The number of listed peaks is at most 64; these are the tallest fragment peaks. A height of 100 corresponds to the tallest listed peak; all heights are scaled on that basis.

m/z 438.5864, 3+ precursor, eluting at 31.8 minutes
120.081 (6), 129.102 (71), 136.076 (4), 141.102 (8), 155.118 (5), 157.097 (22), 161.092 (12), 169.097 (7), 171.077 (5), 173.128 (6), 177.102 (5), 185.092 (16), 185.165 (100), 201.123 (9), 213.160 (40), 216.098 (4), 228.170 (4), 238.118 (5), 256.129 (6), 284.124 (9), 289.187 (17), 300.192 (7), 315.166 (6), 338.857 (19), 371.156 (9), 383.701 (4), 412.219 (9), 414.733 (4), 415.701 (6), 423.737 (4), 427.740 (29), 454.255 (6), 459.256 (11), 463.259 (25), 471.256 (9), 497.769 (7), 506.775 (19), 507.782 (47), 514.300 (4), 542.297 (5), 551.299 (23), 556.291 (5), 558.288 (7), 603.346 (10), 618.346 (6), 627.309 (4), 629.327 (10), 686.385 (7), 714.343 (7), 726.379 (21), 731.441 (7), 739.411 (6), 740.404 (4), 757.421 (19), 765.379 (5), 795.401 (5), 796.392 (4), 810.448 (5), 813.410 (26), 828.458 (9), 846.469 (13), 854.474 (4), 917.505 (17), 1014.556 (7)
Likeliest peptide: VLSPADKTNVKAA
Confidence: 0.99
Not ruled out: none close
Mods: none | Mass error: +1.8 ppm | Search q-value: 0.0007 | Source protein: Hemoglobin subunit alpha (HBA1, P69905) | Stretches of unproven order: V1-L2, T8-V10
Fragment annotation: 141.10 -> int. PA-28; 157.10 -> int. SP-28; 161.09 -> y2; 169.10 -> int. PA; 173.13 -> int. LS-28; 185.09 -> int. SP; 185.17 -> a2; 201.12 -> int. LS; 213.16 -> b2; 216.10 -> int. TN; 228.17 -> int. VK; 238.12 -> int. SPA-18; 256.13 -> int. SPA; 284.12 -> int. PAD; 289.19 -> y3; 300.19 -> b3; 315.17 -> int. ADK; 338.86 -> y10^3+; 371.16 -> int. SPAD; 412.22 -> int. PADK; 414.73 -> y8-18^2+; 423.74 -> y8^2+; 459.26 -> y9^2+; 507.78 -> y10^2+; 542.30 -> y11-18^2+; 551.30 -> y11^2+; 603.35 -> y6; 627.31 -> int. PADKTN; 731.44 -> y7; 828.46 -> y8-18; 846.47 -> y8; 917.51 -> y9; 1014.56 -> y10

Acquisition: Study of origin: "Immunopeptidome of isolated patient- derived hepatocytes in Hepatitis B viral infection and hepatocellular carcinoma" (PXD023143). The specimen is from Homo sapiens. Sample conditions: extract: HLA-I bound peptides (immunoprecipitation). Note that the peptides were measured with no protease digestion. Setup: Orbitrap Fusion Lumos, HCD.